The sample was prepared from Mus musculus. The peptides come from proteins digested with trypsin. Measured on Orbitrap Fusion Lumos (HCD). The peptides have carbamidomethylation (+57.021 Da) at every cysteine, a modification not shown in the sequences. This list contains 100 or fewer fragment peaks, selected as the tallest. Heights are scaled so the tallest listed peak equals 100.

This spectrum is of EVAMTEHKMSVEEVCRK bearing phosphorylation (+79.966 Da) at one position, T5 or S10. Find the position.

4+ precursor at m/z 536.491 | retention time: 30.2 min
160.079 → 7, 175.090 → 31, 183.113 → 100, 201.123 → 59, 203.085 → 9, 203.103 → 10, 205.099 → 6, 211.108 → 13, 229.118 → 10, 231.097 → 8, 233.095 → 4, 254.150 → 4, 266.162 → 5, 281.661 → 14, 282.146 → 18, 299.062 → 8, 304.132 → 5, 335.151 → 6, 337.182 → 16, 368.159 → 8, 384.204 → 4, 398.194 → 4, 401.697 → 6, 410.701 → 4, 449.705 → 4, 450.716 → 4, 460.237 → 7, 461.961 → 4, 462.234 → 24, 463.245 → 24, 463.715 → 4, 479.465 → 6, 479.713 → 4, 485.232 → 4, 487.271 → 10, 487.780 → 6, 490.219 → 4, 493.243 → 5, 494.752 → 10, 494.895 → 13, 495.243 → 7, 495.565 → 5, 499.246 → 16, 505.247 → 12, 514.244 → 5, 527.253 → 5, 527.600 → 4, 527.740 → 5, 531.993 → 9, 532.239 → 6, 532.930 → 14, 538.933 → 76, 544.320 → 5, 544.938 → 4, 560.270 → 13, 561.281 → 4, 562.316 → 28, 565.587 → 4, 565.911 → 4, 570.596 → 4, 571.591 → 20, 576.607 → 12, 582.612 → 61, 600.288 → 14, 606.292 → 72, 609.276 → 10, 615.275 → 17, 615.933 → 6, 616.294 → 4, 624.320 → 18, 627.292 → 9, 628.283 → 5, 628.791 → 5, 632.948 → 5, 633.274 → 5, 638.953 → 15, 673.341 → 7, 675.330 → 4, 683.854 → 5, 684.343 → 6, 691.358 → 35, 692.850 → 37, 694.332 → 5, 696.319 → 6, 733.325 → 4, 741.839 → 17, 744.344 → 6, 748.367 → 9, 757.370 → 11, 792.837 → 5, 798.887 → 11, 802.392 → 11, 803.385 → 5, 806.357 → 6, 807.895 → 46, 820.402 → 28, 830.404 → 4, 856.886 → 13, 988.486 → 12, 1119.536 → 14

It is on S10, making the peptide EVAMTEHKMS(+79.97)VEEVCRK. S10, not T5, is consistent with y11^3 at 494.895, y11^2 at 741.839 and y12^2 at 806.357.

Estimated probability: 0.99
Matched peaks: a2 = 201.12; y13-H3PO4^2 = 807.90; y11-H3PO4^2 = 692.85; y5 = 691.36; internal-AM-CO = 175.09; y4 = 562.32; y6 = 820.40; y3 = 463.25; y13^3 = 571.59; b3-H2O = 282.15; y10-H3PO4^2 = 624.32; y11^2 = 741.84; y14^3 = 615.28; y5-H2O^2 = 337.18; y15^3 = 638.95; y9-H3PO4 = 1119.54; y4^2 = 281.66; y11^3 = 494.90; y9-H3PO4^2 = 560.27; b2-H2O = 211.11; y13^2 = 856.89; y8-H3PO4 = 988.49; y12-H3PO4^2 = 757.37; y6-H2O = 802.39; y8-H3PO4^2 = 494.75; b2 = 229.12; internal-TE-CO = 203.10; internal-AM = 203.09; precursor-H2O^4 = 531.99; internal-TEH = 368.16; internal-TE = 231.10; y7^2 = 460.24; y5-H2O = 673.34; b5 = 532.24; y15^4 = 479.47; y12^2 = 806.36; internal-MT-CO = 205.10; y6-H2O^2 = 401.70; internal-AMT = 304.13; internal-HK = 266.16; y6-NH3 = 803.39; y6^2 = 410.70; b8^2 = 463.72; internal-MT = 233.10; y11-NH3^2 = 733.33; y15^4+i = 479.71